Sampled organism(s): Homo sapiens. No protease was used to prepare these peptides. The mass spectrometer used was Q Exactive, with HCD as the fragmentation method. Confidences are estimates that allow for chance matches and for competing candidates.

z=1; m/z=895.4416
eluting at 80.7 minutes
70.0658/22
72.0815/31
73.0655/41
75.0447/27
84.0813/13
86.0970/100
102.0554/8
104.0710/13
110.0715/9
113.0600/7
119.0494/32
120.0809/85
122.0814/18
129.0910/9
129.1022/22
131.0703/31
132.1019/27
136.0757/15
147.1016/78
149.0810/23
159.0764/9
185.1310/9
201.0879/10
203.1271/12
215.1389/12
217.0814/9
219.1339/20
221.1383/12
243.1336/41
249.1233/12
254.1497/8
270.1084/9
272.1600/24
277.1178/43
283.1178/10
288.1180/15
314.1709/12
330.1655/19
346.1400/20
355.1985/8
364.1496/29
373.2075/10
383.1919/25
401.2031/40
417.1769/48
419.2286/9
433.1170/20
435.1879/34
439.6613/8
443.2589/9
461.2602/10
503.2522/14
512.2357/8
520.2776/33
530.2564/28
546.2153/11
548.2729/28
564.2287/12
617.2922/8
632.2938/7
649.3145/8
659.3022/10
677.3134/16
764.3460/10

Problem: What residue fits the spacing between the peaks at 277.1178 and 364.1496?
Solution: Between the peaks lies a gap of 87.0318, matching serine (S), for which the residue mass is 87.0320.

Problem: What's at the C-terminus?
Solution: L/I = leucine or isoleucine.

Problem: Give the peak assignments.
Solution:
mz,ion
86.10,L/I immonium
120.08,F immonium
417.18,b4-H2O
277.12,b2
401.20,internal ESAL
435.19,b4
520.28,a5
364.15,b3
548.27,b5
530.26,b5-H2O
132.10,y1
272.16,internal SAL
219.13,y2
330.17,y3-H2O
677.31,b6
288.12,internal ESA
314.17,internal ALE
249.12,a2
659.30,b6-H2O
764.35,b7
461.26,y4
270.11,internal ESA-H2O
254.15,internal SAL-H2O
649.31,a6
102.06,E immonium

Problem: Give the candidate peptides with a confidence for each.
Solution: FESALESL
Reliability: 99%

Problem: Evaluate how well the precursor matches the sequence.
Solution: Since the calculated m/z is 895.4407, the error works out to +1.0 ppm.

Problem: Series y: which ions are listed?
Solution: y1, y2 and y4.

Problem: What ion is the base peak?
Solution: You are looking at L/I immonium at m/z 86.0970, which corresponds to the immonium ion of leucine or isoleucine.